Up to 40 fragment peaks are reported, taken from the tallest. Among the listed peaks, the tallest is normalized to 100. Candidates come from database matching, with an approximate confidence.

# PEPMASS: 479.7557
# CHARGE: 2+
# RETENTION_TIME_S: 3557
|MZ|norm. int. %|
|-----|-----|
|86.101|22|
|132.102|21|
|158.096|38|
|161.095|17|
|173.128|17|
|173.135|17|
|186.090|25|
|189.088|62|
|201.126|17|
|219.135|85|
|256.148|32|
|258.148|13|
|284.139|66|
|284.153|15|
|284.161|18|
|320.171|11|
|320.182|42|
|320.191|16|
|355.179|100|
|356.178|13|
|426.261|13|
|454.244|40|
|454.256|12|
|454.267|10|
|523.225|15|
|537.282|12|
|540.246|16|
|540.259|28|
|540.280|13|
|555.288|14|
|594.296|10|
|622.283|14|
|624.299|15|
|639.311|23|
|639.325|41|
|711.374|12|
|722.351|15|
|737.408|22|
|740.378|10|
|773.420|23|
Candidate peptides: {"NAPWAVTSL": "confident"}
PTMs: none
Calculated mass: 957.4920 Da
Precursor error: +5.1 ppm
Matched intensity: 51%
Cleavages seen: 5 of 8
Source protein: Cholinesterase (BCHE, P06276)
Position in protein: 256-264
Precursor neutral mass: 957.497 Da
Order taken from the database: N1-A2, P3-A5
Fragment annotation: 132.102 -> y1, 158.096 -> a2, 186.090 -> b2, 201.126 -> y2-H2O, 219.135 -> y2, 320.182 -> y3, 355.179 -> int APW, 356.178 -> int APW isotope, 454.244 -> int PWAV, 523.225 -> b5-NH3, 540.259 -> b5, 555.288 -> int PWAVT, 639.325 -> b6, 740.378 -> b7, 773.420 -> y7

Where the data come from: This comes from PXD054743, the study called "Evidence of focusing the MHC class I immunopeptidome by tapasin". Species: Homo sapiens. Non-denaturing cell lysis, MHC class I immunoaffinity purification with pan-HLA class I antibody W6/32, acid elution of peptides, fractionation into 9 peptide pools per line; DDA on a SCIEX TripleTOF 5600+. Conditions of this sample: strain: LCL 721.220; material: B-lymphoblast cell line; genotype: HLA-B*44:05 W147A mutant with tapasin; extract: MHC class I immunoaffinity purified peptides, acid eluted; fraction: 4. Protease treatment was omitted before the peptides were measured. Run on TripleTOF 5600.